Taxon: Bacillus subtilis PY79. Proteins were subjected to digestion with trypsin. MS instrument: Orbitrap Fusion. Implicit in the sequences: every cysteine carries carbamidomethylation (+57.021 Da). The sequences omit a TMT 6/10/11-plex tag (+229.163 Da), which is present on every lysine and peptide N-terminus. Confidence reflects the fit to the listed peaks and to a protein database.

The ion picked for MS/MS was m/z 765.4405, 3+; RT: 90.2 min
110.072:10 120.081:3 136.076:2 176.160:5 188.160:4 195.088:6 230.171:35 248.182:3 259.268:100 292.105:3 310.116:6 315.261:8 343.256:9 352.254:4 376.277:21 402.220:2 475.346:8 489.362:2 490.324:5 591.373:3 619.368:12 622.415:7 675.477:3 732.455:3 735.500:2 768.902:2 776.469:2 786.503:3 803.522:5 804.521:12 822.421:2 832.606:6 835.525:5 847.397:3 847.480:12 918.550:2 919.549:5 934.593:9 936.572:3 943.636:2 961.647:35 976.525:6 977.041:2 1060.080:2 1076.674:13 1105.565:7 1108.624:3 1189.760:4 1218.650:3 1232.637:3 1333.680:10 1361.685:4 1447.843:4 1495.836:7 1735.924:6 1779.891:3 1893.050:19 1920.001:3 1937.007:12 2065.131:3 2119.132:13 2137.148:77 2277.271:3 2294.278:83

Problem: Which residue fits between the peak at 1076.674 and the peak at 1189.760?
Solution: The distance between the peaks is 113.086, which fits the residue mass of leucine or isoleucine (L/I), 113.084.

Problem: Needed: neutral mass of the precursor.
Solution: 2293.300 Da, calculated as (m/z − 1.00728) × 3.

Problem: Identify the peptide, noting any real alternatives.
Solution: {"LFEIDEELN[Deamidated]EKVK": "very high"}

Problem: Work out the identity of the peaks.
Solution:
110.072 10 unassigned
120.081 3 immonium F
136.076 2 unassigned
176.160 5 unassigned
188.160 4 unassigned
195.088 6 unassigned
230.171 35 cleaved tag
248.182 3 unassigned
259.268 100 unassigned
292.105 3 unassigned
310.116 6 unassigned
315.261 8 a1
343.256 9 b1
352.254 4 unassigned
376.277 21 y1
402.220 2 unassigned
475.346 8 y2
489.362 2 unassigned
490.324 5 b2
591.373 3 a3
619.368 12 b3
622.415 7 unassigned
675.477 3 unassigned
732.455 3 b4
735.500 2 unassigned
768.902 2 unassigned
776.469 2 unassigned
786.503 3 unassigned
803.522 5 unassigned
804.521 12 unassigned
822.421 2 unassigned
832.606 6 y3
835.525 5 unassigned
847.397 3 unassigned
847.480 12 b5
918.550 2 unassigned
919.549 5 unassigned
934.593 9 unassigned
936.572 3 unassigned
943.636 2 y4-H2O
961.647 35 y4
976.525 6 b6
977.041 2 unassigned
1060.080 2 unassigned
1076.674 13 y5
1105.565 7 b7
1108.624 3 unassigned
1189.760 4 y6
1218.650 3 b8
1232.637 3 unassigned
1333.680 10 b9
1361.685 4 unassigned
1447.843 4 y8
1495.836 7 unassigned
1735.924 6 unassigned
1779.891 3 unassigned
1893.050 19 unassigned
1920.001 3 unassigned
1937.007 12 unassigned
2065.131 3 unassigned
2119.132 13 unassigned
2137.148 77 unassigned
2277.271 3 unassigned
2294.278 83 unassigned

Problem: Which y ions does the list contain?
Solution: y1, y2, y3, y4, y5, y6 and y8.

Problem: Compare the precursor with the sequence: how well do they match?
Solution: By calculation the m/z is 765.4415, which means an error of -1.3 ppm.

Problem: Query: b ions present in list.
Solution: b1, b2, b3, b4, b5, b6, b7, b8 and b9.